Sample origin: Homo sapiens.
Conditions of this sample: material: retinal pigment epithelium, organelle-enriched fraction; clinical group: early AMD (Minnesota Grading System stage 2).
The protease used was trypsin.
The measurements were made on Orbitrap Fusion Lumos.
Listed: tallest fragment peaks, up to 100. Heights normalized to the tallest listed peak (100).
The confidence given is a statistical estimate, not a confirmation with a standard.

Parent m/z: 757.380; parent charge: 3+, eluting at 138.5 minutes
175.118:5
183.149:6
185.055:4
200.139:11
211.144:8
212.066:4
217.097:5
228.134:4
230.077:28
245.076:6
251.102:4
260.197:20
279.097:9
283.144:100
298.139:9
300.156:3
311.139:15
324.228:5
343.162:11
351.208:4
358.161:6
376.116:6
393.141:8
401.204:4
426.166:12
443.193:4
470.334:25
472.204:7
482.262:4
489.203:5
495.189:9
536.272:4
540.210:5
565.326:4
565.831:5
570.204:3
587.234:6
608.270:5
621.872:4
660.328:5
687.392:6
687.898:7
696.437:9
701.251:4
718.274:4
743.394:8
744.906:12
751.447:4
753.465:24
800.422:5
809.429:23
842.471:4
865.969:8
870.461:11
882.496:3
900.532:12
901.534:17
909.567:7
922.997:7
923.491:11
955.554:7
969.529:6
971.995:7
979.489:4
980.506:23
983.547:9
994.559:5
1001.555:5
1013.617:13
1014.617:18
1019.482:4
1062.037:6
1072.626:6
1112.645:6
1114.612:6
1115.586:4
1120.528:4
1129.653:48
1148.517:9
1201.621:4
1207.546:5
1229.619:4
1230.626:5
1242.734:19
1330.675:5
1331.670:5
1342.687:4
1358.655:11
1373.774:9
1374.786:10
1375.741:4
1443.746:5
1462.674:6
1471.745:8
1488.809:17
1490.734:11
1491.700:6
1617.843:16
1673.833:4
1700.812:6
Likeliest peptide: FYDNIEDMIGYRPWPLIK 99%
Mods: none; Chemical formula: C108H156N24O28S; Theoretical neutral mass: 2269.1242 Da; Bonds covered: 14 of 17; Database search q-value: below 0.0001; Protein's organism: Homo sapiens; Precursor neutral mass: 2269.118 Da; Residues the ladder does not order: P13-W14, P15-L16, I17-K18
Annotation: 183.149 [internal PL-CO] | 200.139 [internal NI-CO] | 211.144 [internal PL] | 228.134 [internal NI] | 230.077 [internal DN] | 245.076 [internal ED] | 251.102 [internal YD-CO] | 260.197 [y2] | 279.097 [internal YD] | 283.144 [a2] | 311.139 [b2] | 324.228 [internal PLI] | 343.162 [internal DNI] | 358.161 [internal IED] | 376.116 [internal EDM] | 393.141 [internal YDN] | 426.166 [b3] | 470.334 [y4] | 472.204 [internal DNIE] | 489.203 [internal IEDM] | 540.210 [b4] | 565.326 [y9^2+] | 565.831 [y9^2+ isotope] | 621.872 [y10^2+] | 687.392 [y11^2+] | 687.898 [y11^2+ isotope] | 744.906 [y12^2+] | 753.465 [y6] | 800.422 [y13-H2O^2+] | 809.429 [y13^2+] | 865.969 [y14^2+] | 909.567 [y7] | 922.997 [y15^2+] | 923.491 [y15^2+ isotope] | 971.995 [y16-NH3^2+] | 980.506 [y16^2+] | 1062.037 [y17^2+] | 1072.626 [y8] | 1129.653 [y9] | 1242.734 [y10] | 1373.774 [y11] | 1374.786 [y11 isotope] | 1488.809 [y12] | 1617.843 [y13]
Probably mixed in: ALDTVLFGPPLLTR [z=2] - 175.118 [y1] | 300.156 [b3] | 401.204 [b4] | 696.437 [y6] | 900.532 [y8] | 1013.617 [y9]